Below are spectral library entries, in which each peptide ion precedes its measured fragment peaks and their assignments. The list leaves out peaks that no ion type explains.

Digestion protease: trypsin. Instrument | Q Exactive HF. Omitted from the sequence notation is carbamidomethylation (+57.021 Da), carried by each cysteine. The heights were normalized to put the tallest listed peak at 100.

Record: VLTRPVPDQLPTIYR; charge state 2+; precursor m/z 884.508
> 136.075	13 (immonium Y)
> 157.108	3 (y1-H2O)
> 175.119	29 (y1)
> 185.165	17 (a2)
> 213.160	6 (b2)
> 321.154	6 (y2-NH3)
> 470.306	34 (b4)
> 600.346	64 (b11-NH3^2)
> 632.342	6 (y5-NH3)
> 666.429	12 (b6)
> 778.432	4 (y13^2)
> 873.478	7 (y7-NH3)
> 875.496	18 (precursor-H2O^2)
> 876.006	31 (precursor-H2O^2 13C)
> 878.508	100 (b8)
> 890.509	88 (y7)
> 1006.564	6 (b9)
> 1102.589	31 (y9)
> 1119.649	22 (b10)
> 1298.710	56 (y11)
> 1430.832	7 (b13)
> 1593.894	15 (b14)
Confidence: 99%

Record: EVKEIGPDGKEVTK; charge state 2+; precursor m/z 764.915
> 129.102	100 (y1-H2O)
> 147.114	13 (y1)
> 201.124	14 (a2)
> 248.161	20 (y2)
> 468.245	37 (b4-H2O)
> 486.256	41 (b4)
> 599.344	15 (b5)
> 650.858	43 (y12^2)
> 661.390	20 (y6)
> 700.398	10 (y13^2)
> 755.910	96 (precursor-H2O^2)
> 873.476	14 (y8)
> 930.488	100 (y9)
> 1043.572	43 (y10)
> 1172.617	39 (y11)
Confidence: 99%

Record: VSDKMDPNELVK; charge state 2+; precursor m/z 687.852
> 102.056	4 (immonium E)
> 129.102	100 (y1-H2O)
> 130.087	19 (y1-NH3)
> 147.112	47 (y1)
> 159.113	12 (a2)
> 187.108	10 (b2)
> 212.102	3 (int(PN))
> 244.129	17 (int(DK))
> 246.181	27 (y2)
> 302.134	4 (b3)
> 313.150	4 (int(SDK-H2O))
> 331.160	12 (int(SDK))
> 341.145	12 (int(PNE))
> 359.264	6 (y3)
> 375.170	4 (int(DKM))
> 430.230	5 (b4)
> 444.196	4 (b8^2)
> 454.229	12 (int(PNEL))
> 508.719	20 (b9^2)
> 537.287	21 (y9^2)
> 543.261	10 (b5-H2O)
> 553.300	5 (int(PNELV))
> 561.267	12 (b5)
> 594.798	13 (y10^2)
> 602.342	4 (y5)
> 629.308	4 (y11-H2O^2)
> 638.316	40 (y11^2)
> 676.298	41 (b6)
> 678.839	15 (precursor-H2O^2)
> 699.403	84 (y6)
> 814.433	37 (y7)
> 945.472	46 (y8)
> 1016.432	23 (b9)
> 1073.553	5 (y9)
> 1129.520	15 (b10)
> 1188.581	10 (y10)
> 1275.611	4 (y11)
Confidence: 99%